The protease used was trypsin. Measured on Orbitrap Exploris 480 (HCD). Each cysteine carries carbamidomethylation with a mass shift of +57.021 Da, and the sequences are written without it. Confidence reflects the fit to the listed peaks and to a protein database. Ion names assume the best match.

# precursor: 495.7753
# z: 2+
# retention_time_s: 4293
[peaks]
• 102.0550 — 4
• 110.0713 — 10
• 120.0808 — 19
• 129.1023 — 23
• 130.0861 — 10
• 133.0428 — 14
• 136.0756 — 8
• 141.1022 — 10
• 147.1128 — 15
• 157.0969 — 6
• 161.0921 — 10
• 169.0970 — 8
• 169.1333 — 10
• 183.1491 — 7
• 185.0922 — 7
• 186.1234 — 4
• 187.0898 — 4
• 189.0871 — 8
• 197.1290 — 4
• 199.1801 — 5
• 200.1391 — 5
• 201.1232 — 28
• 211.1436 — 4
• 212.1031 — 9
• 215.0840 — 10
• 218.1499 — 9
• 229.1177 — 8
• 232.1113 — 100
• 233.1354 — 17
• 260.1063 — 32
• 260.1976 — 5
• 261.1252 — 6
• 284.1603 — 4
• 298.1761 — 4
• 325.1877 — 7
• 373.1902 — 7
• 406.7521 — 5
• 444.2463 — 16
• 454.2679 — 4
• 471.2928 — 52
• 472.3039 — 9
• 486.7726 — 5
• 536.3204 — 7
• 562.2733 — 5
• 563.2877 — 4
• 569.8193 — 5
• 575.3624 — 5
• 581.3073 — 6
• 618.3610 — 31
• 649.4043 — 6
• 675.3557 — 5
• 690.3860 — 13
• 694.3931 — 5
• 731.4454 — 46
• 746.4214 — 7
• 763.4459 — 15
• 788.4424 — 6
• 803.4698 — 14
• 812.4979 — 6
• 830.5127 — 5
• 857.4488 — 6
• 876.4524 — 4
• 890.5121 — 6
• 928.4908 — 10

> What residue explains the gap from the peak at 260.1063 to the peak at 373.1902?
A residue mass of 113.0841, that of leucine or isoleucine (L/I), matches the observed gap of 113.0839.

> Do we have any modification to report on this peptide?
No modification to report.

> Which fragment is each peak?
147.11 → y1 +K
260.20 → y2 +L
471.29 → y4 +PN
618.36 → y5 +F
731.45 → y6 +I
830.51 → y7 +V
260.11 → b2 +CV
373.19 → b3 +I
129.10 → y1-H2O
130.09 → y1-NH3
454.27 → y4-NH3
133.04 → a1
232.11 → a2
486.77 → precursor-H2O^2
212.10 → internal PN
325.19 → internal PNL
120.08 → imm. F

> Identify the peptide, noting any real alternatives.
CVIFPNLK
Match confidence: high, 99%
Apparently also in the isolation window: M(ox)ISPLAYIHPEAK/3 at m/z 495.93, with y2 218.15, b2 261.13, y4 444.25, y5 581.31, y6 694.39, y7 857.45, y8 928.49